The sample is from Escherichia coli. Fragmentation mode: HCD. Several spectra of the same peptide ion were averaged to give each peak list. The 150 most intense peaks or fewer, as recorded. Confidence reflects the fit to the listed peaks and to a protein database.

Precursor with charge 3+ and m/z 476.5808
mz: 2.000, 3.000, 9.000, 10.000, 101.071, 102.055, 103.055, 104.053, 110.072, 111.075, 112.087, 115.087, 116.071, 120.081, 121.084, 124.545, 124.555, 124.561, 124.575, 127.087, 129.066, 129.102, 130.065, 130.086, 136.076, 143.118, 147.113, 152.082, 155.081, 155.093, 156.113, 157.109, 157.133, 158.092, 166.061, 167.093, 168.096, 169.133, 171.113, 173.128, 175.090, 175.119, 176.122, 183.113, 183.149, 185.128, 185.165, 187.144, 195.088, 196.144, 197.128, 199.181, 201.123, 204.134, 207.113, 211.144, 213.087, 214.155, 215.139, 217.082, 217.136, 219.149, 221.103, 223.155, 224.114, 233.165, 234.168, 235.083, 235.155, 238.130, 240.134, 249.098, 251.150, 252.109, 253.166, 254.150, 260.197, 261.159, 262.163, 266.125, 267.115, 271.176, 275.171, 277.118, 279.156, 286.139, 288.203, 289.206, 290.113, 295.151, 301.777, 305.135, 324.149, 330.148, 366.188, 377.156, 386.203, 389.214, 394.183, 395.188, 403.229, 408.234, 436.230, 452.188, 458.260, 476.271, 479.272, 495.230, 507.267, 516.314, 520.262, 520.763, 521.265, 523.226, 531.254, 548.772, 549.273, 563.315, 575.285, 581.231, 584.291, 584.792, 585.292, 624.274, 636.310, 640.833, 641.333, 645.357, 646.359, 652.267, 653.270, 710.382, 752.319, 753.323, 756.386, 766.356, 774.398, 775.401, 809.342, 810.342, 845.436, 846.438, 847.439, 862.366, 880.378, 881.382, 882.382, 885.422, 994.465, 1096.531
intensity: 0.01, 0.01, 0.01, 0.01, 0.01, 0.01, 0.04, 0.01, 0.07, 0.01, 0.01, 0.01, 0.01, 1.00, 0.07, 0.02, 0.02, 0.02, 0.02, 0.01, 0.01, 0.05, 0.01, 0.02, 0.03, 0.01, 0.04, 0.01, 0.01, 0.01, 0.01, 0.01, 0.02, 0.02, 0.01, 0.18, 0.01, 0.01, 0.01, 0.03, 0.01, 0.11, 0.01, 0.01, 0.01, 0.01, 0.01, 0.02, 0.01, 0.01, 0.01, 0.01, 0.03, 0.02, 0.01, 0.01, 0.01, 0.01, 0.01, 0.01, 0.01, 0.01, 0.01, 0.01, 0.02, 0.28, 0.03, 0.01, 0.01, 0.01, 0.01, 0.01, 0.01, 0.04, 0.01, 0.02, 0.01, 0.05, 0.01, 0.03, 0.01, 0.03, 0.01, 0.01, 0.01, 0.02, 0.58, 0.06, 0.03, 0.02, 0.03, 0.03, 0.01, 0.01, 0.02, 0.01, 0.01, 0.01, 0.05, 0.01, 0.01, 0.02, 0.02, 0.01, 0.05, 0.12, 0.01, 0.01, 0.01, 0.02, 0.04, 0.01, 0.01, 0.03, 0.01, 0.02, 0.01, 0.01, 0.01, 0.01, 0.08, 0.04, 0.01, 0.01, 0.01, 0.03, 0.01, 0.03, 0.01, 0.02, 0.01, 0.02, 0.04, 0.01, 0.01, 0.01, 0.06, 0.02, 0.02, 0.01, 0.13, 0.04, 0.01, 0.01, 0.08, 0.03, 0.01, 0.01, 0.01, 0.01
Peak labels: 175.119: y1 +R | 288.203: y2 +L | 403.229: y3 +D | 516.314: y4 +L | 645.357: y5 +E | 774.398: y6 +E | 845.436: y7 +A | 520.262: y8^2+ +H[+57.0215] | 1096.531: y9 +G | 548.772: y9^2+ | 366.188: y9^3+ | 584.291: y10^2+ +A | 640.833: y11^2+ +L | 261.159: b2 +FL | 389.214: b4 +AG | 157.109: y1-H2O | 158.092: y1-NH3 | 271.176: y2-NH3 | 386.203: y3-NH3 | 756.386: y6-H2O | 575.285: y10-H2O^2+ | 233.165: a2 | 101.071: internal AG-CO | 129.066: internal AG | 157.133: internal LA-CO | 185.128: internal LA | 224.114: internal GH[+57.0215]-CO | 238.130: internal H[+57.0215]A-CO | 252.109: internal GH[+57.0215] | 266.125: internal H[+57.0215]A | 394.183: internal AGH[+57.0215]A | 436.230: internal LAGH[+57.0215] | 452.188: internal GH[+57.0215]AE | 102.055: E immonium | 110.072: H immonium | 112.087: R-NH3 immonium | 120.081: F immonium | 111.075: H immonium iso1 | 121.084: F immonium iso1 | 176.122: y1 iso1 | 234.168: a2 iso1 | 262.163: b2 iso1 | 289.206: y2 iso1 | 395.188: internal AGH[+57.0215]A iso1 | 520.763: y8^2+ iso1 | 521.265: y8^2+ iso2 | 549.273: y9^2+ iso1 | 584.792: y10^2+ iso1 | 585.292: y10^2+ iso2 | 641.333: y11^2+ iso1 | 646.359: y5 iso1 | 775.401: y6 iso1 | 846.438: y7 iso1 | 847.439: y7 iso2
Possible peptides:
1. FLAGH[+57.0215]AEELDLR, confident
Molecular formula: C63H98N18O20
Theoretical neutral mass: 1426.7205 Da
Share of listed intensity explained: 67%
Cleavages seen: 11 of 11
Organism: Escherichia coli